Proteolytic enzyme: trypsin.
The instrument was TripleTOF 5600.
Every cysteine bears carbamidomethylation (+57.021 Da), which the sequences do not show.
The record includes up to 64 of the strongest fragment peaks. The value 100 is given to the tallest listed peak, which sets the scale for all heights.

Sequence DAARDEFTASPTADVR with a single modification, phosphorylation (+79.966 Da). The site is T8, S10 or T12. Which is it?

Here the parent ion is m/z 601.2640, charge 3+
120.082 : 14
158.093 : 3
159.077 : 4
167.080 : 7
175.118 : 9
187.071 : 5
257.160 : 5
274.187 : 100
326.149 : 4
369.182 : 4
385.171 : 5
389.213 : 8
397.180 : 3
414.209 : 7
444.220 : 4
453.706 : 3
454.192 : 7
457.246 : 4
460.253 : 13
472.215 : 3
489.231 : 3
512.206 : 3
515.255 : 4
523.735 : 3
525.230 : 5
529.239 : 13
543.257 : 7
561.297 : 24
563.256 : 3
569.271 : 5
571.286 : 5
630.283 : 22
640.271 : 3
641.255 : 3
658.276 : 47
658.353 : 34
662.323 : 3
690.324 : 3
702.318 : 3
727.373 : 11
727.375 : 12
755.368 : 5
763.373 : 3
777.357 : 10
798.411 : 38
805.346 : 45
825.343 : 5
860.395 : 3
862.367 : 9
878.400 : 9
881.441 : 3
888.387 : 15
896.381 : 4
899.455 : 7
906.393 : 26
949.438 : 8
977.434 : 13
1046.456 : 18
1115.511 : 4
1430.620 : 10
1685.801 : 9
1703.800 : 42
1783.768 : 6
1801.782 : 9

Supporting ion data: y7 at 825.343, b8 at 906.393 and b9 at 977.434. Fit: S10, not T8. The fragment evidence, y5 at 561.297 and y6 at 658.353, agrees with S10 but not with T12. The modification is placed on S10, which gives DAARDEFTAS[Phospho]PTADVR.

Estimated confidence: 99%
Labelled peaks:
- y1, 175.118
- y2, 274.187
- y3, 389.213
- y4, 460.253
- y5, 561.297
- y6, 658.353
- y7, 825.343
- y8, 896.381
- b2, 187.071
- b4, 414.209
- b5, 529.239
- b6, 658.276
- b7, 805.346
- b8, 906.393
- b8^2, 453.706
- b9, 977.434
- y1-NH3, 158.093
- y2-NH3, 257.160
- y7-H3PO4, 727.373
- y8-H3PO4, 798.411
- y9-H3PO4, 899.455
- b4-NH3, 397.180
- b5-NH3, 512.206
- b6-H2O, 640.271
- b6-NH3, 641.255
- b8-H2O, 888.387
- b10-H3PO4, 1046.456
- b10-H3PO4^2, 523.735
- b14-H3PO4, 1430.620
- a2, 159.077
- a6, 630.283
- a8, 878.400
- a9, 949.438
- precursor, 1801.782
- PTAD internal, 385.171
- ARDE internal, 472.215
- imm. F, 120.082